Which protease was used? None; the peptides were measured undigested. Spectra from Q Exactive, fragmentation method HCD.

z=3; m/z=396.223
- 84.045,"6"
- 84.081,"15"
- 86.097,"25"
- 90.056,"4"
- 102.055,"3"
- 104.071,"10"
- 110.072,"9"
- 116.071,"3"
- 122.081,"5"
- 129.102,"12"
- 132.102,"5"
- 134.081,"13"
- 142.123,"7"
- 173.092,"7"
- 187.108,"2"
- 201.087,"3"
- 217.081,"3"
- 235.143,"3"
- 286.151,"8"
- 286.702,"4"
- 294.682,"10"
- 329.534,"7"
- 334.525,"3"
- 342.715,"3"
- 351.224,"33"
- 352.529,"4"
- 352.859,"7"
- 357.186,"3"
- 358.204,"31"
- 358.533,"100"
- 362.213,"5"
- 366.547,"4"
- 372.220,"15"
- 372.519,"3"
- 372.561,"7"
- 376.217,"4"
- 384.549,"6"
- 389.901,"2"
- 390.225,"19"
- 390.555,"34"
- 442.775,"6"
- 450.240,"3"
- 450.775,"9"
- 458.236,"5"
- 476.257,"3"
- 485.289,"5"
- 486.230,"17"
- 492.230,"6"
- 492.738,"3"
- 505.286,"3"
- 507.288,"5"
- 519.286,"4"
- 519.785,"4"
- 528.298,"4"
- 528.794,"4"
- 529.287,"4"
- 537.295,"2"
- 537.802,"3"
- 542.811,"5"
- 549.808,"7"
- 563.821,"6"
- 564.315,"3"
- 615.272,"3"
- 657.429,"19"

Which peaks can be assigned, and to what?
immonium E-H2O at 84.045 | immonium K-NH3 at 84.081 | immonium L/I at 86.097 | immonium E at 102.055 | y1 at 132.102 | a2 at 173.092 | b2 at 201.087 | y4++ at 286.702 | y7+++ at 329.534 | y5-NH3++ at 342.715 | y5++ at 351.224 | b3 at 357.186 | p-H2O+++ at 390.225 | p-NH3+++ at 390.555 | b7++ at 450.240 | a4 at 458.236 | y7-NH3++ at 485.289 | b4 at 486.230 | b8-H2O++ at 519.286 | b8-H2O++ isotope at 519.785 | y8-NH3++ at 549.808 | b5 at 615.272

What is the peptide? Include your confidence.
AEREERKRL (90%)